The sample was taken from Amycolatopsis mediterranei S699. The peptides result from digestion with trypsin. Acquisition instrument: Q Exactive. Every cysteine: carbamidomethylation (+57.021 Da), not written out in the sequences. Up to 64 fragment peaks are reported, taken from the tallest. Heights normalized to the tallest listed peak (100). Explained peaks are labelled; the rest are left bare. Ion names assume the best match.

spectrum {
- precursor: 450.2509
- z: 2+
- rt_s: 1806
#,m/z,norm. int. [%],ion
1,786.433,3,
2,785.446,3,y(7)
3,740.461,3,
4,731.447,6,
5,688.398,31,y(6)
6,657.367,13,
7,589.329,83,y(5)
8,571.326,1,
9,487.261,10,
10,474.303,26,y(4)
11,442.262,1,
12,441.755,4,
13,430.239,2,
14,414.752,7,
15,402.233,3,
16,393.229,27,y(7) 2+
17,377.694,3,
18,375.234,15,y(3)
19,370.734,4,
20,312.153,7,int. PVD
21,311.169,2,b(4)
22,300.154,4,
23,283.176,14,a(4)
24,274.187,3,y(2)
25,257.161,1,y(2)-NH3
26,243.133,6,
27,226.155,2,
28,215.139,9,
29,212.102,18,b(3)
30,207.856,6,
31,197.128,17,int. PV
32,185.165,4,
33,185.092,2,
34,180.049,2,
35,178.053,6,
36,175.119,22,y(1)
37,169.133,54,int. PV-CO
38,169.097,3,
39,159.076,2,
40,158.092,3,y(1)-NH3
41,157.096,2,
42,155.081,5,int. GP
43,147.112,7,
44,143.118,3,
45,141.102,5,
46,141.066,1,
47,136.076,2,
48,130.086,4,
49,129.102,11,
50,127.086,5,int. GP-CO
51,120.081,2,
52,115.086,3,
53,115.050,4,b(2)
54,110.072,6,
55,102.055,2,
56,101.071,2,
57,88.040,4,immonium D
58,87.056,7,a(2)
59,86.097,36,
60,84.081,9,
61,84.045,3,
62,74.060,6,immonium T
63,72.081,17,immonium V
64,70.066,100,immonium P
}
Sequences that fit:
1. GGPVDVTVR - 99%
PTMs: none
Molecular formula: C38H66N12O13
Theoretical neutral mass: 898.4872 Da
Explained intensity: 70%
Bond coverage: 7 of 8
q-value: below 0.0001